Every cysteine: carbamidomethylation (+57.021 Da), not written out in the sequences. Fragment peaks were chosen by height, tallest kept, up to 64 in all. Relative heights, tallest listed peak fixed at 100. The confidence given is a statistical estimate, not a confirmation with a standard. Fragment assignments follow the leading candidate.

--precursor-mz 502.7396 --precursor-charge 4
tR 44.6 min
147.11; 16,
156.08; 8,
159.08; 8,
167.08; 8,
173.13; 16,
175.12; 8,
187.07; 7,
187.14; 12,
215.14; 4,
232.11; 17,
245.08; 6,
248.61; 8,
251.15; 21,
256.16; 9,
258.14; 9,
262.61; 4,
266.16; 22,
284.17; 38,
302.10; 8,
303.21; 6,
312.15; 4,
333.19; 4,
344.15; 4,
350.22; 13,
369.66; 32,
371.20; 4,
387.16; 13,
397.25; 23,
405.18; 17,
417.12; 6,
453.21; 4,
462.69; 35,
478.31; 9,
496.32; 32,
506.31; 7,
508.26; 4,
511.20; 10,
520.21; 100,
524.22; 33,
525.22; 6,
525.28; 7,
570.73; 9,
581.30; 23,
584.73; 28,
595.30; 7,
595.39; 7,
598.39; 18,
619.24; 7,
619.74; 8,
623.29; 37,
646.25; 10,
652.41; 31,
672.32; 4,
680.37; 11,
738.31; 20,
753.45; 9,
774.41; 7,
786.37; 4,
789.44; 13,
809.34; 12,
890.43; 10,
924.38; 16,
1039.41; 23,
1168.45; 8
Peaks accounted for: y1 (147.11) | y2 (284.17) | y3 (397.25) | y4 (496.32) | y5 (595.39) | y6 (652.41) | y7 (753.45) | b3 (387.16) | b4 (524.22) | b4++ (262.61) | b5 (623.29) | b5++ (312.15) | b6 (738.31) | b6++ (369.66) | b7 (809.34) | b7++ (405.18) | b8 (924.38) | b8++ (462.69) | b9 (1039.41) | b9++ (520.21) | b10 (1168.45) | b10++ (584.73) | y2-H2O (266.16) | y4-H2O (478.31) | b9-H2O++ (511.20) | b11-H2O++ (619.24) | int. TG (159.08) | int. DA (187.07) | int. DE (245.08) | int. LH (251.15) | int. GVV (256.16) | int. TGV (258.14) | int. DAD (302.10) | int. VLH (350.22) | int. DADD (417.12) | int. DRHV (508.26) | b11-H2O++ iso1 (619.74)
Matches:
1. DDRHVDADDESTGVVLHK | 0.99
Calculated monoisotopic mass: 2006.9294 Da
Share of listed intensity explained: 74%
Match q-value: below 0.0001
Protein: TIM44 (MEDL_51466, A0A8S3U6B7)
Protein's organism: Mytilus edulis
Precursor neutral mass: 2006.929 Da

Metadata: Taxonomy: Mytilus edulis. Recorded for this sample: material: digestive gland mitochondria; extract: phosphoprotein enrichment; treatment: normoxic control. Proteins were digested with trypsin. The spectra were recorded on Q Exactive.